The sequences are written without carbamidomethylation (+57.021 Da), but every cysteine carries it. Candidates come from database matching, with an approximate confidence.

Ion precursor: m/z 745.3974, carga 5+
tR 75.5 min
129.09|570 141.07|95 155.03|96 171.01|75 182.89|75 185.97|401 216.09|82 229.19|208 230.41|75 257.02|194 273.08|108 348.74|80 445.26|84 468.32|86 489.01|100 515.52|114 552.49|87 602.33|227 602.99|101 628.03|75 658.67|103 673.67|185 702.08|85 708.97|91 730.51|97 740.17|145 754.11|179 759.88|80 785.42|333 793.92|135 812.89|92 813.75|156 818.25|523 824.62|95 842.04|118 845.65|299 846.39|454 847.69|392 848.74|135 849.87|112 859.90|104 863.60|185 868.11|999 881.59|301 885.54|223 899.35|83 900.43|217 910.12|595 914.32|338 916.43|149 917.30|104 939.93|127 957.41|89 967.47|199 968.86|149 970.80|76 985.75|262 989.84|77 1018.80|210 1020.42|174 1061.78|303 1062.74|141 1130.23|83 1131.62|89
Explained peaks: 847.69 = y7 | 552.49 = y10++ | 658.67 = y12++ | 1061.78 = y20++ | 1130.23 = y21++ | 129.09 = b2 | 185.97 = b3 | 257.02 = b4 | 229.19 = a4 or b6++ | 848.74 = y7 iso1
Ranked matches:
1. AGGASINQAHAGVGSVSHSTGVLFDSIVGAKPTLVVYR (90%)
Modified residues: none
Formula: C164H264N48O51
Error: -0.9 ppm
Order not shown by the fragments: A1-G2, S5-S17, S19-S26, I27-V28, G29-K31, P32-R38

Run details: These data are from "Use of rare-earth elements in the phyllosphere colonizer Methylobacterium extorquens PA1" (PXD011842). Sample: Methylorubrum extorquens PA1. Digestion enzyme: trypsin. Acquisition: HCD on Orbitrap Fusion. Fragments were measured at unit resolution, so match them within 0.5 m/z.